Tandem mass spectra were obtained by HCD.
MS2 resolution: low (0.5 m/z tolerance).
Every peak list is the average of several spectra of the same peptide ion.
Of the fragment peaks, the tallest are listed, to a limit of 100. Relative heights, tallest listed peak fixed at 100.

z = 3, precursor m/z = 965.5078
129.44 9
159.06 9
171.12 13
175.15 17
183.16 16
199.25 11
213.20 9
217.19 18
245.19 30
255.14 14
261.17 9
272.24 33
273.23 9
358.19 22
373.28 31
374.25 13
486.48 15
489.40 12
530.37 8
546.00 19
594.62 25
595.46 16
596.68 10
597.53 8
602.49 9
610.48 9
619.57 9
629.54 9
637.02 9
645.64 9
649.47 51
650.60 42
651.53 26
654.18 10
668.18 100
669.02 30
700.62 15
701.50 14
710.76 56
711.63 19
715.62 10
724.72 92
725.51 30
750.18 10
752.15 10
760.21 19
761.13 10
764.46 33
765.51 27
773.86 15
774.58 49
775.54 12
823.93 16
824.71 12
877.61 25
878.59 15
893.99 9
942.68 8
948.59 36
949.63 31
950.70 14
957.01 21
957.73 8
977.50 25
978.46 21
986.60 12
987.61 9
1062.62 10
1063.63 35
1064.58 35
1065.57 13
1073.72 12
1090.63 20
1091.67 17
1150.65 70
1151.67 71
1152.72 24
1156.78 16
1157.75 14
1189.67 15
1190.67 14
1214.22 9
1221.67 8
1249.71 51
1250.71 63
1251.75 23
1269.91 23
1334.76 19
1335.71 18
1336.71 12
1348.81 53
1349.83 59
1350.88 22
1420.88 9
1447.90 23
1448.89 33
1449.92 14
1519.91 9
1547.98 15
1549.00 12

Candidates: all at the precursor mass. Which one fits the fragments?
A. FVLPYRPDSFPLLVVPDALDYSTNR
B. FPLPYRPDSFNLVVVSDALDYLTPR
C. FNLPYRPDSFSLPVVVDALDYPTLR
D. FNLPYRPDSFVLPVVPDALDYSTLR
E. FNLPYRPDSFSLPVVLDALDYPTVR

Choose B, FPLPYRPDSFNLVVVSDALDYLTPR.

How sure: near certain
Peak assignments: y1 175.15, a2 217.19, b2 245.19, y2 272.24, b3 358.19, y3 373.28, y4 486.48, y5 649.47, b11^2 668.18, b12-H2O^2 or y13-H2O^2 715.62, y13^2 or b12^2 724.72, y6 764.46, y7 877.61, y7 isotope 878.59, y8 948.59, b8 986.60, b8 isotope 987.61, y9 1063.63, b9 1073.72, y10 1150.65, y11 1249.71, b11 1334.76, b11 isotope 1335.71, y12 1348.81, y13 or b12 1447.90